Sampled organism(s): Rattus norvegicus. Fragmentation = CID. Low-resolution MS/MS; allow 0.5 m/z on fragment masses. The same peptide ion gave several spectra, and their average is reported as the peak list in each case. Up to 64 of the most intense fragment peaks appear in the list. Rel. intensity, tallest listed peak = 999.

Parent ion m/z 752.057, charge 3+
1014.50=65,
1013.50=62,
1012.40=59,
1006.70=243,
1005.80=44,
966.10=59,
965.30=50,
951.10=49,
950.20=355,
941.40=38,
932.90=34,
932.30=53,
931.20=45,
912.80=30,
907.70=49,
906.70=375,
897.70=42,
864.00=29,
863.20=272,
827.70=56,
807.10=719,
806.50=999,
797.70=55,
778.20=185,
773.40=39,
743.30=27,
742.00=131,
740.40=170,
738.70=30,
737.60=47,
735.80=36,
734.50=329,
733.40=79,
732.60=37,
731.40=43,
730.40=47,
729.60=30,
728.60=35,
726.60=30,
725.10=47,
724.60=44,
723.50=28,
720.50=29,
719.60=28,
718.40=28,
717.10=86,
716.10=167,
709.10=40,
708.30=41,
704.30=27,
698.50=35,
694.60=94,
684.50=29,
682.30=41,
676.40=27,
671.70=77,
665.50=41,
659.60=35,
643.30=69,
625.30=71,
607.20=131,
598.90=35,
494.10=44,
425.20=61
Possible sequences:
* EILSSLGSPVVLC[Carbamidomethyl]HNDLLC[Carbamidomethyl]K (90%)
Molecular formula: C97H164N26O31S2
Monoisotopic mass: 2253.1497 Da
Explained intensity: 44%
Backbone bonds with an ion: 7 of 19
What each peak is:
m/z 734.50: y12^2+
m/z 778.20: y13^2+
m/z 806.50: y14^2+
m/z 863.20: y15^2+
m/z 906.70: y16^2+
m/z 950.20: y17^2+
m/z 1006.70: y18^2+
m/z 643.30: b6